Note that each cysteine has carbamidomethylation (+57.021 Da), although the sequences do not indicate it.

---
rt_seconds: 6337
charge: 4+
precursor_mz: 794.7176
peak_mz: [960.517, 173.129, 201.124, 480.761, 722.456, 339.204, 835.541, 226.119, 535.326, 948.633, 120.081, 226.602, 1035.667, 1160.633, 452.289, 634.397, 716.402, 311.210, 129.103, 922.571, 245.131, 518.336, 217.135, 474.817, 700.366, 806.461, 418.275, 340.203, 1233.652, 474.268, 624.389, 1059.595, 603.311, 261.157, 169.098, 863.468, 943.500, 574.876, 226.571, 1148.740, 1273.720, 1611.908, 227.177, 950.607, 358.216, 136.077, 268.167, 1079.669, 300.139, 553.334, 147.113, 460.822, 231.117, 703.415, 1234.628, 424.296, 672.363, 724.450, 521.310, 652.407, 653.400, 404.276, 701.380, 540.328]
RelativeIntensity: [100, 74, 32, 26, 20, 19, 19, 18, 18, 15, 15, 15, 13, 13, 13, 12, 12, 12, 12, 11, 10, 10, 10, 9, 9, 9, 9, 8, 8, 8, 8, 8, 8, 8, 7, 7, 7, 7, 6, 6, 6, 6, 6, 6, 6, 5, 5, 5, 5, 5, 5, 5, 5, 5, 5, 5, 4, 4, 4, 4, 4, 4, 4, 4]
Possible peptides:
1) TVPNKLLGVLLMVSVPAGLLTVPFLENVNK | 99%
Modified residues: none
Bonds covered: 16 of 29
Precursor neutral mass: 3174.841 Da
Order not shown by the fragments: T1-V2, P3-L6, L7-V9, M12-V15, P16-L19, N27-V28
Fragment annotation: 147.113 -> y(1)+, 261.157 -> y(2)+, 474.268 -> y(4)+, 603.311 -> y(5)+, 716.402 -> y(6)+, 863.468 -> y(7)+, 960.517 -> y(8)+, 480.761 -> y(8)++, 1059.595 -> y(9)+, 1160.633 -> y(10)+, 1273.720 -> y(11)+, 1611.908 -> y(15)+, 806.461 -> y(15)++, 201.124 -> b(2)+, 653.400 -> b(6)+, 922.571 -> b(9)+, 1035.667 -> b(10)+, 518.336 -> b(10)++, 1148.740 -> b(11)+, 574.876 -> b(11)++, 129.103 -> y(1)-H2O+, 943.500 -> y(8)-NH3+, 724.450 -> b(14)-H2O++, 173.129 -> a(2)+, 169.098 -> internal PA, 226.119 -> internal PAG, 227.177 -> internal LL, 231.117 -> internal MV, 245.131 -> internal LM, 268.167 -> internal VPA, 339.204 -> internal PAGL, 358.216 -> internal LLM, 452.289 -> internal PAGLL, 553.334 -> internal PAGLLT, 700.366 -> internal PFLENV, 120.081 -> immonium F

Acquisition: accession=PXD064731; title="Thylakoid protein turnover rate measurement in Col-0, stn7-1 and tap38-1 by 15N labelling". Sample: Arabidopsis thaliana. The study asks how state transitions affect thylakoid protein turnover in Arabidopsis. In vivo 15N labelling was used to measure turnover rates in wild type Col-0 and in stn7-1 and tap38-1 knockout mutants, which are locked in State I and State II respectively. Only two wild-type runs, at labelling time points T0 and T1, are present here. Conditions of this sample: strain: Col-0; genotype: wild type; treatment: 15N metabolic labelling. The sample was digested using trypsin. Mass spectrometer Orbitrap Exploris 240, fragmentation HCD.